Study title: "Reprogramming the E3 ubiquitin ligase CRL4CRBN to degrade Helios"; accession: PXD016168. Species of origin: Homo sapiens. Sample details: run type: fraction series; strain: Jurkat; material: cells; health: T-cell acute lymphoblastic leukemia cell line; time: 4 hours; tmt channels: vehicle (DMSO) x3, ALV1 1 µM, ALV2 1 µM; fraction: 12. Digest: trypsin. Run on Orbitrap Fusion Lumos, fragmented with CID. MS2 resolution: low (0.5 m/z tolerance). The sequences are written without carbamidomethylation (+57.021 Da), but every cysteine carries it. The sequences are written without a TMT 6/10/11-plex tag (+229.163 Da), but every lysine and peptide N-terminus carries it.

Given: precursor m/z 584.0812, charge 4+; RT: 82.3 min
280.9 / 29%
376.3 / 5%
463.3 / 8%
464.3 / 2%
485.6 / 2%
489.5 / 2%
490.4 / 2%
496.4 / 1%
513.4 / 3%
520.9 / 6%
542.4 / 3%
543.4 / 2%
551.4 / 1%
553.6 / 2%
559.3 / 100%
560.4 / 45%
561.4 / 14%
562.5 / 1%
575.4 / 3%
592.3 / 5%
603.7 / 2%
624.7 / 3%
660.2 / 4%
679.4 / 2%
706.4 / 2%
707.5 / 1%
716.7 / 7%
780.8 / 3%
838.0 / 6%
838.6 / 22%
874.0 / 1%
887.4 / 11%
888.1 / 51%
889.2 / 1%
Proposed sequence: EYALPQHHLIQDVPSK, probability 99%
Formula: C101[13C]8H171N25[15N]2O29; Bonds covered: 7 of 15; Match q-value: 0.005; Organism: Homo sapiens; Observed mass: 2332.296 Da
Peaks accounted for:
* 280.9 = y3²⁺
* 376.3 = y1
* 463.3 = y2
* 464.3 = y2 13C
* 542.4 = y3-H2O
* 559.3 = b12³⁺
* 660.2 = b9²⁺
* 716.7 = b10²⁺
* 780.8 = b11²⁺
* 838.0 = b12²⁺
* 887.4 = b13²⁺